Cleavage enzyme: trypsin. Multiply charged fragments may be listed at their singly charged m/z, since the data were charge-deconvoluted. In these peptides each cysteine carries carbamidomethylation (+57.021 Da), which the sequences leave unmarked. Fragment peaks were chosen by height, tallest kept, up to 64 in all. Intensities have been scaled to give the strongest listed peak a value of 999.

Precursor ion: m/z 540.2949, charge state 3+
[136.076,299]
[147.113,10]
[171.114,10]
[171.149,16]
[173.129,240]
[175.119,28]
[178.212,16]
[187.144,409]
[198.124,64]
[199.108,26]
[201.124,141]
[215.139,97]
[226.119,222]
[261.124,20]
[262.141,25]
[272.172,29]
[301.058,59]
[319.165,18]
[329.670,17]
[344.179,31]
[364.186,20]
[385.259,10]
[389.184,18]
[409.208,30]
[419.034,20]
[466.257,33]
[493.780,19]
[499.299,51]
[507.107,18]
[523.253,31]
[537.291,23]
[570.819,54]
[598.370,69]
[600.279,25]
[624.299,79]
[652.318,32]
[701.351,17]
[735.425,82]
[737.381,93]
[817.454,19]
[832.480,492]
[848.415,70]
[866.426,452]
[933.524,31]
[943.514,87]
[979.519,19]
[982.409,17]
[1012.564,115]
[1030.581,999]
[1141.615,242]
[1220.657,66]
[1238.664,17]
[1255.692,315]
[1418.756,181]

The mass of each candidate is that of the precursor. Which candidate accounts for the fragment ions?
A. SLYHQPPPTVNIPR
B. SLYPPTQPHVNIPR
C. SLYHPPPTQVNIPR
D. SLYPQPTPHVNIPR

Which one? D, SLYPQPTPHVNIPR. The b and y ion matches total 9 for A, 11 for B, 9 for C and 13 for D.

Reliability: 99%
Assignments: 136.076: imm. Y, 171.114: internal-PT-CO, 173.129: a2, 175.119: y1, 198.124: internal-PQ-CO, 199.108: internal-PT, 201.124: b2, 226.119: internal-PQ, 261.124: internal-YP, 272.172: y2, 364.186: b3, 385.259: y3, 389.184: internal-YPQ, 499.299: y4, 570.819: y10-H2O^2, 598.370: y5, 735.425: y6, 832.480: y7, 933.524: y8, 1012.564: y9-H2O, 1030.581: y9, 1141.615: y10-NH3, 1238.664: y11-NH3, 1255.692: y11, 1418.756: y12